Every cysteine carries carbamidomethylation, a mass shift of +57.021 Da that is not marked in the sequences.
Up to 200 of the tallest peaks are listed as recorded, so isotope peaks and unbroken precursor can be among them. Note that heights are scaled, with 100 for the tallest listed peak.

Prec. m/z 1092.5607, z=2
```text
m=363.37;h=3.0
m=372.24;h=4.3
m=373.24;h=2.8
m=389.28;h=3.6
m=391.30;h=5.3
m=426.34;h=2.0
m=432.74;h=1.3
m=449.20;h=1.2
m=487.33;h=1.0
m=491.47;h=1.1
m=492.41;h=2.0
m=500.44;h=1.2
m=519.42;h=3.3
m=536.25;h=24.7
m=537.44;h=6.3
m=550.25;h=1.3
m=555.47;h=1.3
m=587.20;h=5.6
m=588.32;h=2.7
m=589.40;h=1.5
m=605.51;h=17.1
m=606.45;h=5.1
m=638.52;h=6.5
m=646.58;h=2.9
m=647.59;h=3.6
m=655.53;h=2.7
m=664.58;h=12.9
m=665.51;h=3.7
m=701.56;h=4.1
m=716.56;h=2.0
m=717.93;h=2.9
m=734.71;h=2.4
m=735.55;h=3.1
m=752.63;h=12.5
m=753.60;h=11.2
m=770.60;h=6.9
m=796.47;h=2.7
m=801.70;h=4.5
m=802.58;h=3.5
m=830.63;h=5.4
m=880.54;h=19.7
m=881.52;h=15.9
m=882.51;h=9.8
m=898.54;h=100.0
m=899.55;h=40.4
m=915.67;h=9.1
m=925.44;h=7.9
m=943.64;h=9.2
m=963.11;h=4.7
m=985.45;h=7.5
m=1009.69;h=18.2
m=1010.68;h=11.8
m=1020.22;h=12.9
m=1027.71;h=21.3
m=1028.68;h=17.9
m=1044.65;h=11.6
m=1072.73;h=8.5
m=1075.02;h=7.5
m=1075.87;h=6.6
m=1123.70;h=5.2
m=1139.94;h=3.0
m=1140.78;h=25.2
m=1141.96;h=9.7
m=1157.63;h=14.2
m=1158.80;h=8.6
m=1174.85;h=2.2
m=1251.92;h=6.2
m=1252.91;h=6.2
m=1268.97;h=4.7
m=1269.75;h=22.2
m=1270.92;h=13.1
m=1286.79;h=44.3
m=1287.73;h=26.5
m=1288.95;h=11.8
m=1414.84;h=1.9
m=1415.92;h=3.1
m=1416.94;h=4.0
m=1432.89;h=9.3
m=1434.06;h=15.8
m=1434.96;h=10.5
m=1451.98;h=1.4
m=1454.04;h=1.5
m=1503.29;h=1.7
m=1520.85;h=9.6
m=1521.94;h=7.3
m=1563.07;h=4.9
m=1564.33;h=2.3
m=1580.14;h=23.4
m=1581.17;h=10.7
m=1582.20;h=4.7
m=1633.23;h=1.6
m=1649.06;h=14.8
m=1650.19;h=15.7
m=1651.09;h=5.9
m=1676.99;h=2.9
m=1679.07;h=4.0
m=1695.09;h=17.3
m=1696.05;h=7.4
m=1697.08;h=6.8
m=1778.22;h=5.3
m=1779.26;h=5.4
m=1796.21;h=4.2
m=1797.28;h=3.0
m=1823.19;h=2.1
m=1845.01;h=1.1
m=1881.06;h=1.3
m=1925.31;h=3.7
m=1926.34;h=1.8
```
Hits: {"TIFKDFYELEPHKFQNK": "very strong, 99%"}
Theoretical neutral mass: 2183.1051 Da; Mass error: +0.8 ppm; Backbone bonds with an ion: 12 of 16; Residues the ladder does not order: T1-F3, Q15-K17
Fragment ions:
y3	389.28
y4	536.25
y5	664.58
y6	801.70
y7	898.54
y8	1027.71
y9	1140.78
y11	1432.89
y12	1580.14
y13	1695.09
y14	1823.19
b5	605.51
b6	752.63
b7	915.67
b8	1044.65
b9	1157.63
b10	1286.79
b12	1520.85
b13	1649.06
b14	1796.21
y4-17	519.42
y5-18	646.58
y5-17	647.59
y7-18	880.54
y8-18	1009.69
y9-17	1123.70
y10-18	1251.92
y11-18	1414.84
y11-17	1415.92
y12-17	1563.07
y13-18	1676.99
b6-18	734.71
b6-17	735.55
b9-18	1139.94
b10-18	1268.97
b14-18	1778.22
y10 or b10-17	1269.75
y4 M+1	537.44
b5 M+1	606.45
y5 M+1	665.51
y7 M+1	899.55
y8-18 M+1	1010.68
y9 M+1	1141.96
b9 M+1	1158.80
b10 M+1	1287.73
b12 M+1	1521.94
y12 M+1	1581.17
b13 M+1	1650.19
y13 M+1	1696.05
b14-18 M+1	1779.26
b14 M+1	1797.28

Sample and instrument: The digesting enzyme was trypsin. Low-resolution MS/MS; allow 0.5 m/z on fragment masses.